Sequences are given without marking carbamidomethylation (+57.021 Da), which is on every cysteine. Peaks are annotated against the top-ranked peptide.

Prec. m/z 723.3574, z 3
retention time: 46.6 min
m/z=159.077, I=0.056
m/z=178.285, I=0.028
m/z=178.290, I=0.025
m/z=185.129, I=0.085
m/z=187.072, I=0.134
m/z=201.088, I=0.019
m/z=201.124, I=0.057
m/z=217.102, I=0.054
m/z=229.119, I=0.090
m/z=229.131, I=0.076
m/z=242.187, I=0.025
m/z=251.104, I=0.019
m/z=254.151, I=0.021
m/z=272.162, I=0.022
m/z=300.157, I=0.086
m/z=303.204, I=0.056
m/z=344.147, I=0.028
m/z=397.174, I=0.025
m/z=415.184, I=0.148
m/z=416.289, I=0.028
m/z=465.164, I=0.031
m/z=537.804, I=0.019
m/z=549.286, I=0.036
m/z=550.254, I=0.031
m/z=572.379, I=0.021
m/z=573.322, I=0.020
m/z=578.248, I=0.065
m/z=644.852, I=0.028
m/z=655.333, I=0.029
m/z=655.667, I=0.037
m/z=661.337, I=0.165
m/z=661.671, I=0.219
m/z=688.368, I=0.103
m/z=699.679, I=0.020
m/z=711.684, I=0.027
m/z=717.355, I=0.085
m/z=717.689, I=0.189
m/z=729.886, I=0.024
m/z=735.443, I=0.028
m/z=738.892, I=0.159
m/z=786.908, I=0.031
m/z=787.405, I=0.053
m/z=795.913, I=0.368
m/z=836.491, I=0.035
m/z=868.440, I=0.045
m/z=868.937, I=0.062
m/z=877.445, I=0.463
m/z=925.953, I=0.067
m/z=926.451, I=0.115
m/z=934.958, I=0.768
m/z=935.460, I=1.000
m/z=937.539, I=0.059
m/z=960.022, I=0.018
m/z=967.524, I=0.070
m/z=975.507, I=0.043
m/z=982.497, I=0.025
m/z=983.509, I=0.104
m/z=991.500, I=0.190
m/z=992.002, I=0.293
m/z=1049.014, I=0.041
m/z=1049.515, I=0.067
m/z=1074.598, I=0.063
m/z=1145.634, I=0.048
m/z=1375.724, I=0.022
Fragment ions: [(303.204, "y3 +GVK"), (416.289, "y4 +I"), (572.379, "y6 +GV"), (735.443, "y7 +Y"), (836.491, "y8 +T"), (937.539, "y9 +T"), (1074.598, "y10 +H"), (537.804, "y10 2+"), (1145.634, "y11 +A"), (573.322, "y11 2+"), (644.852, "y12 2+ +E[+14.0157]"), (1375.724, "y13 +S"), (688.368, "y13 2+"), (738.892, "y14 2+ +T"), (795.913, "y15 2+ +N"), (877.445, "y16 2+ +Y"), (934.958, "y17 2+ +D"), (991.500, "y18 2+ +I"), (661.337, "y18 3+"), (1049.014, "y19 2+ +D"), (699.679, "y19 3+"), (187.072, "b2 +AD"), (300.157, "b3 +I"), (415.184, "b4 +D"), (578.248, "b5 +Y"), (729.886, "y14-H2O 2+"), (786.908, "y15-H2O 2+"), (787.405, "y15-NH3 2+"), (868.440, "y16-H2O 2+"), (868.937, "y16-NH3 2+"), (925.953, "y17-H2O 2+"), (926.451, "y17-NH3 2+"), (982.497, "y18-H2O 2+"), (397.174, "b4-H2O"), (159.077, "a2"), (272.162, "a3"), (550.254, "a5"), (717.355, "p-H2O 3+"), (717.689, "p-NH3 3+"), (201.124, "internal-DI-CO"), (229.119, "internal-DI"), (344.147, "internal-DID"), (661.671, "y18 3+ 13C"), (935.460, "y17 2+ 13C"), (992.002, "y18 2+ 13C"), (1049.515, "y19 2+ 13C")]
Proposed sequence: ADIDYNTSE[+14.0157]AHTTYGVIGVK
Conf.: 0.90
PTMs: methylation on E9
Molecular formula: C95H146N24O34
Explained intensity: 88%
Backbone bonds with an ion: 16 of 19
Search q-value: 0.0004
Precursor neutral mass: 2167.050 Da
Order not shown by the fragments: G15-V16, G18-K20

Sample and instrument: Taxon: Escherichia coli. Protease used: trypsin. Recorded with HCD fragmentation (instrument: Orbitrap Fusion Lumos).